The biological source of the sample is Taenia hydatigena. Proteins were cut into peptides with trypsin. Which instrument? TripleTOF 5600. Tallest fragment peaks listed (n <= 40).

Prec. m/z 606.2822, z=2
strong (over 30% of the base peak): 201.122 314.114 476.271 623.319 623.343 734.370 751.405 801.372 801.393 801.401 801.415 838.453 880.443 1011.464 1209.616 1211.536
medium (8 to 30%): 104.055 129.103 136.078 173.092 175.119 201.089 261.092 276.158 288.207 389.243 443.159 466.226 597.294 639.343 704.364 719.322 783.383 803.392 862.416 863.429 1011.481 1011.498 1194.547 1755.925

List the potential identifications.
{"EAMEQFSIEK": "secure, 99%"}

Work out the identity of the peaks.
* 276.158 = y2
* 389.243 = y3
* 476.271 = y4
* 623.343 = y5
* 751.405 = y6
* 880.443 = y7
* 1011.481 = y8
* 201.089 = b2
* 129.103 = y1-H2O
* 734.370 = y6-NH3
* 863.429 = y7-NH3
* 314.114 = b3-H2O
* 443.159 = b4-H2O
* 173.092 = a2
* 597.294 = p-H2O 2+
* 261.092 = internal ME
* 104.055 = immonium M

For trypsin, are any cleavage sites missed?
None present.

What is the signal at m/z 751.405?
What appears at m/z 751.405 is y6, namely the last 6 residues (QFSIEK), charge 1+.

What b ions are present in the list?
b2.